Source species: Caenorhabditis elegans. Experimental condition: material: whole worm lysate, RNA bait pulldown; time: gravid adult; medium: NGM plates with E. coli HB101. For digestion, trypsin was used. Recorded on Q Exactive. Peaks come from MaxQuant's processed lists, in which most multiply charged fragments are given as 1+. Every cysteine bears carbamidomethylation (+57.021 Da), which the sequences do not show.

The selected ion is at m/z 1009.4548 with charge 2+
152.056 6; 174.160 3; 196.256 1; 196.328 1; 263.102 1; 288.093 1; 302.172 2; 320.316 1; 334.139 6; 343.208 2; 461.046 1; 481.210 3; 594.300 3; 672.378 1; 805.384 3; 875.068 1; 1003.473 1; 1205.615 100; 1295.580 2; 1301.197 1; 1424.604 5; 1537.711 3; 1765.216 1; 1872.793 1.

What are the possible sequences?
DFAFIEYESEDLSEPAR - very high

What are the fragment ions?
b2 (263.102); b3 (334.139); y3 (343.208); b4 (481.210); b5 (594.300); y6 (672.378); y9 (1003.473); y11 (1295.580); y12 (1424.604); y13 (1537.711)

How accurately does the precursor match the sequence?
The calculated m/z comes out at 1009.4549, for an error of -0.1 ppm.

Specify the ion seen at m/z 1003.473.
The peak at m/z 1003.473 belongs to y9, i.e. the last 9 residues (SEDLSEPAR), charge 1+.

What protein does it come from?
RRM domain-containing protein (rnp-3, Q21323), residues 180 to 196.

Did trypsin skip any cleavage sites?
No.